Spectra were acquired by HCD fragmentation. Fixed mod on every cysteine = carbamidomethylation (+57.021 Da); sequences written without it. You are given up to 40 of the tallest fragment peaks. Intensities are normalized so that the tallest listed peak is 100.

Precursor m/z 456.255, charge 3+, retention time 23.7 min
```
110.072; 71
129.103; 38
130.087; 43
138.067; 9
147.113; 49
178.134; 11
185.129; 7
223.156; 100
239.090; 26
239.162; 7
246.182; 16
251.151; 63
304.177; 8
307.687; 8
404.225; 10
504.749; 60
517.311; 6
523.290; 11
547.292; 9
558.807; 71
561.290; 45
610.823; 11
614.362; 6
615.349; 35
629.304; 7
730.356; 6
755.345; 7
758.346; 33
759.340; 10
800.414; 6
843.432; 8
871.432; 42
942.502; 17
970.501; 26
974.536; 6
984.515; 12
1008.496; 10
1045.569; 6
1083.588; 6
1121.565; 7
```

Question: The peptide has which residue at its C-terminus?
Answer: Lysine, K.

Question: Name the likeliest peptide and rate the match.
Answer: HIAASAGRDEIVK, 0.99

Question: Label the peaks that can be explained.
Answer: {"Imm-H": 110.072, "y1-H2O": 129.103, "y1-NH3": 130.087, "y1": 147.113, "IA internal": 185.129, "a2": 223.156, "y2": 246.182, "b2": 251.151, "b3-H2O": 304.177, "b10++": 504.749, "y10++": 523.290, "y11++": 558.807, "b11++": 561.290, "b12++": 610.823, "y12++": 615.349, "y9": 974.536, "b10": 1008.496, "y10": 1045.569, "b11": 1121.565}